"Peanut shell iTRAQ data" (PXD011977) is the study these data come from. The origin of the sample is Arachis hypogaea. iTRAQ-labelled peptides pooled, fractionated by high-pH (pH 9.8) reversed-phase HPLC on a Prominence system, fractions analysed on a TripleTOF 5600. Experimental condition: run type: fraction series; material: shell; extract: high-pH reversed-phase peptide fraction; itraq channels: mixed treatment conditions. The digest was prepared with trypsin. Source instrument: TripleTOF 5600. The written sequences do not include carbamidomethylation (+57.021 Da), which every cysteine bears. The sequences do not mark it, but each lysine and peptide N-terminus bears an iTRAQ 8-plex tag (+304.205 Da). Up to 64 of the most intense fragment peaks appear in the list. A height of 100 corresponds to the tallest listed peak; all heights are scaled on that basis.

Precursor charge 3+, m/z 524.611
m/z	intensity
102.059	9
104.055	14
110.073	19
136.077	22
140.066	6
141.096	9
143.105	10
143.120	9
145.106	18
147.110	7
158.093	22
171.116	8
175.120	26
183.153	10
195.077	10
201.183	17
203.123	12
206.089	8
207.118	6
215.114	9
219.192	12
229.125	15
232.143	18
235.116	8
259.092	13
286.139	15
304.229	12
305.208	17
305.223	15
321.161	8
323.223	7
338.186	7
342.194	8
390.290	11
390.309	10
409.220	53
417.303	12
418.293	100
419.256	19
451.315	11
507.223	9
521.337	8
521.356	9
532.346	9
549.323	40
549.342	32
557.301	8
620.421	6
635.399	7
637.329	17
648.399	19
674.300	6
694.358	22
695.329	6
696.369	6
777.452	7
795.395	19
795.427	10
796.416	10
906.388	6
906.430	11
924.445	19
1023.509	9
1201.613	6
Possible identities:
#1 LMVETGLDAYR (confidence 99%)
Calculated mass: 1570.8332 Da; Bond coverage: 9 of 10; Order taken from the database: L7-D8
Peak labels:
- 418.293: b1+
- 409.220: y3+
- 549.342: b2+
- 175.120: y1+
- 158.093: y1-NH3+
- 136.077: Imm-Y
- 694.358: y6+
- 648.399: b3+
- 924.445: y8+
- 795.395: y7+
- 637.329: y5+
- 286.139: int(GLD)
- 104.055: Imm-M
- 906.430: y8-H2O+
- 390.309: a1+
- 507.223: y4-NH3+
- 1023.509: y9+
- 321.161: y2-NH3+
- 521.337: a2+
- 338.186: y2+
- 777.452: b4+
- 620.421: a3+